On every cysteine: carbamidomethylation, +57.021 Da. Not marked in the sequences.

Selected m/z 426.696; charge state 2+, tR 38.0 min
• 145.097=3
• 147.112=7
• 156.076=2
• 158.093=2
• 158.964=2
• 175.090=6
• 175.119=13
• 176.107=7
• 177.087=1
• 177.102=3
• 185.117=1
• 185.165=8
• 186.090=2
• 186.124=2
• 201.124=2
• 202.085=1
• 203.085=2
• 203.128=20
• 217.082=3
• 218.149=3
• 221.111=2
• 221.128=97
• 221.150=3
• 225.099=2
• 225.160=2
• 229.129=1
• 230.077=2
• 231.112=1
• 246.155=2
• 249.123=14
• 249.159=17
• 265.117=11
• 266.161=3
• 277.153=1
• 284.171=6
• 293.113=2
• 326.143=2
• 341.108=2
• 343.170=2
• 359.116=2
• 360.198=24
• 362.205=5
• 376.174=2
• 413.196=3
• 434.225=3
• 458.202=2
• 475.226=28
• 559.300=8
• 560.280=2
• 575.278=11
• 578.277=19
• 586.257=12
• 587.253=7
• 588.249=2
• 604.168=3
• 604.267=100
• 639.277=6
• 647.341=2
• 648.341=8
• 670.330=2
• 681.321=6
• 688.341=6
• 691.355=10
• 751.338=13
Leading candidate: TFEDNAR
Confidence in the match: secure, 99%
Theoretical neutral mass: 851.3773 Da
Measured neutral mass: 851.377 Da
Residues whose order the peaks leave open: none
Annotated peaks: y1-NH3+ at 158.093 | y1+ at 175.119 | a2+ at 221.128 | y2-NH3+ at 229.129 | int DN at 230.077 | b2-H2O+ at 231.112 | y2+ at 246.155 | b2+ at 249.123 | int EDN-H2O at 341.108 | y3-NH3+ at 343.170 | int EDN at 359.116 | y3+ at 360.198 | y6++ at 376.174 | y4-NH3+ at 458.202 | y4+ at 475.226 | y5-H2O+ at 586.257 | y5+ at 604.267 | y6+ at 751.338

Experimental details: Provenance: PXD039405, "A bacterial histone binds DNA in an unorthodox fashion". Experimental condition: organism: Bdellovibrio bacteriovorus; material: cells; extract: whole cell extract; method: Q Exactive, HCD, 120 min gradient. The proteins had been digested by trypsin. Ion dissociation was performed by HCD.